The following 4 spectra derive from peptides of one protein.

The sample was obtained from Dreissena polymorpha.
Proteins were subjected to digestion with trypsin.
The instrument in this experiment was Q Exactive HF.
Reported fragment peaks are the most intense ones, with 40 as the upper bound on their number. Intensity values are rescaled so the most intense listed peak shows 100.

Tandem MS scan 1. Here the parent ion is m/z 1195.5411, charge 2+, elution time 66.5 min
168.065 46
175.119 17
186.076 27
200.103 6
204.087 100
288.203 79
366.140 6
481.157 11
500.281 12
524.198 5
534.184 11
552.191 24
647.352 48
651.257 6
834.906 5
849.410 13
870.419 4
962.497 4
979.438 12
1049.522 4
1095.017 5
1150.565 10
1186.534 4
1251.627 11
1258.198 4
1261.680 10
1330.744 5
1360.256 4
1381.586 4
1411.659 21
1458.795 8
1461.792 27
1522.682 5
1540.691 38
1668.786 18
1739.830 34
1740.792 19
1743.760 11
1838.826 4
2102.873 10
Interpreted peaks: [(175.119, "y1 +R"), (288.203, "y2 +I"), (500.281, "y4 +PD"), (647.352, "y5 +F"), (849.410, "y7 +SD"), (962.497, "y8 +L"), (1049.522, "y9 +S"), (1150.565, "y10 +T"), (1251.627, "y11 +T"), (1411.659, "y12 +C[Carbamidomethyl]"), (1540.691, "y13 +E"), (1668.786, "y14 +K"), (834.906, "y14++"), (1739.830, "y15 +A"), (870.419, "y15++"), (481.157, "b4"), (552.191, "b5 +A"), (651.257, "b6 +V"), (979.438, "b9 +AKE"), (1743.760, "b16"), (2102.873, "b19 +FPD"), (1522.682, "y13-H2O"), (534.184, "b5-H2O"), (524.198, "a5"), (1186.534, "prec-H2O++")]
Shortlist:
1. SDYDAVAKEC[Carbamidomethyl]TTSLSDFPDIR (prob. 0.99)

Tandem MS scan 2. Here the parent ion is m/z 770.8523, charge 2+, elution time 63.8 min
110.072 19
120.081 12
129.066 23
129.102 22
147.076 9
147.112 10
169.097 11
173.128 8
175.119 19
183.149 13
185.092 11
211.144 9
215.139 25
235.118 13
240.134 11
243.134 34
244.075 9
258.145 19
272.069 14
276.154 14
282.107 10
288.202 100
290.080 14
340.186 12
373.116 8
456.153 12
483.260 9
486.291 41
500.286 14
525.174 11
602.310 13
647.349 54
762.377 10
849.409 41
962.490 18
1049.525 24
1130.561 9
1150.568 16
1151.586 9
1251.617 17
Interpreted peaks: [(175.119, "y1 +R"), (288.202, "y2 +I"), (500.286, "y4 +PD"), (647.349, "y5 +F"), (762.377, "y6 +D"), (849.409, "y7 +S"), (962.490, "y8 +L"), (1049.525, "y9 +S"), (1150.568, "y10 +T"), (1251.617, "y11 +T"), (290.080, "b2 +EC[Carbamidomethyl]"), (483.260, "y4-NH3"), (272.069, "b2-H2O"), (373.116, "b3-H2O"), (120.081, "immonium F")]
Shortlist:
1. EC[Carbamidomethyl]TTSLSDFPDIR (prob. 0.99)

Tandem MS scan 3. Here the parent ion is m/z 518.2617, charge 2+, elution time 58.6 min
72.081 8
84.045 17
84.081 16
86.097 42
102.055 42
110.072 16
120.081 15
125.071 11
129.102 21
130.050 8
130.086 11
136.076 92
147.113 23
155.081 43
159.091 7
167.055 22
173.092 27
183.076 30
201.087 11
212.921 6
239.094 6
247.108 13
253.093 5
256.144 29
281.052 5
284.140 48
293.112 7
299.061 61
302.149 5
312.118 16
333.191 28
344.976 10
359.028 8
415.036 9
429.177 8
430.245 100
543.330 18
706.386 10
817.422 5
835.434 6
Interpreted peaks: [(147.113, "y1 +K"), (333.191, "y2 +W"), (430.245, "y3 +P"), (543.330, "y4 +L"), (706.386, "y5 +Y"), (835.434, "y6 +E"), (201.087, "b2 +EA"), (129.102, "y1-H2O"), (130.086, "y1-NH3"), (817.422, "y6-H2O"), (183.076, "b2-H2O"), (312.118, "b3-H2O"), (102.055, "a1"), (173.092, "a2"), (256.144, "PW-CO internal"), (284.140, "PW internal"), (293.112, "EY internal"), (84.045, "immonium E-H2O"), (84.081, "immonium K-NH3"), (86.097, "immonium L/I"), (136.076, "immonium Y"), (159.091, "immonium W")]
Shortlist:
1. EAEYLPWK (prob. 0.99)

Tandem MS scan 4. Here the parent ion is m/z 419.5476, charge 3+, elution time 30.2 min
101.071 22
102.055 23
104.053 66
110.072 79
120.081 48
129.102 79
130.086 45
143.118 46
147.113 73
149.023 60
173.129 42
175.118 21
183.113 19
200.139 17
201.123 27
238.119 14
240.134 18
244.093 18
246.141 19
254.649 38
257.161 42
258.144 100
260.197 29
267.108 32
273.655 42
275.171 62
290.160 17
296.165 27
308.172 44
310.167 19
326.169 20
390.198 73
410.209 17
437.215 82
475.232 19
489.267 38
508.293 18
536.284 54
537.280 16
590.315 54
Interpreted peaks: [(147.113, "y1 +K"), (275.171, "y2 +Q"), (390.198, "y3 +D"), (489.267, "y4 +V"), (590.315, "y5 +T"), (475.232, "y8++ +EVM"), (308.172, "b3 +GIH"), (437.215, "b4 +E"), (536.284, "b5 +V"), (129.102, "y1-H2O"), (130.086, "y1-NH3"), (257.161, "y2-H2O"), (258.144, "y2-NH3"), (290.160, "b3-H2O"), (143.118, "a2"), (173.129, "TV-CO internal"), (183.113, "TV-H2O internal"), (201.123, "TV internal"), (244.093, "DQ internal"), (267.108, "HE internal"), (101.071, "immonium Q"), (102.055, "immonium E"), (104.053, "immonium M"), (110.072, "immonium H")]
Shortlist:
1. GIHEVMTVDQK (prob. 0.99)

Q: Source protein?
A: Aminopeptidase (DPMN_193970, A0A9D3Y1E4).

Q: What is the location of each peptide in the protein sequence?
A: SDYDAVAKECTTSLSDFPDIR (23-43), ECTTSLSDFPDIR (31-43), GIHEVMTVDQK (478-488), EAEYLPWK (731-738).

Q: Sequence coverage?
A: 40 of 987 residues covered (4%).